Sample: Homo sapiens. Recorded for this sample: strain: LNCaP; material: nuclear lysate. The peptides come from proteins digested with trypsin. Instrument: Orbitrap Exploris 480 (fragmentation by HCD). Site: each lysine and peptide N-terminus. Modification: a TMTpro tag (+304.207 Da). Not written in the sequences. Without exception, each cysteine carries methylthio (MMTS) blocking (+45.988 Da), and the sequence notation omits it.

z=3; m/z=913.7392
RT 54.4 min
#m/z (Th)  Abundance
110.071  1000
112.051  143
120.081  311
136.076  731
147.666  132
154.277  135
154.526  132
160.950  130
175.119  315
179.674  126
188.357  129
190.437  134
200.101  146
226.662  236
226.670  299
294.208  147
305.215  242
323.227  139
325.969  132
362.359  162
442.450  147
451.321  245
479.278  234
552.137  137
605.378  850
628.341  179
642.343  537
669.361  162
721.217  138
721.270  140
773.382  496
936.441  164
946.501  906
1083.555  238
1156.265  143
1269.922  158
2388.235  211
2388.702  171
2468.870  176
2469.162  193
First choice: SSYMYEMDDTEHPEDGIFIR
P(correct): 90%
Calculated mass: 2738.2165 Da | Precursor mass error: -7.6 ppm | Intensity explained: 57% | Bond coverage: 8 of 19 | Source protein: Mitotic checkpoint protein BUB3 (BUB3, O43684) | Species: Homo sapiens | Peptide ends: one end was not made by the enzyme
Identified fragments:
175.119	y1
605.378	y5
946.501	y8
1083.555	y9
479.278	b2
642.343	b3
773.382	b4
936.441	b5
110.071	imm H
120.081	imm F
136.076	imm Y
305.215	tag ion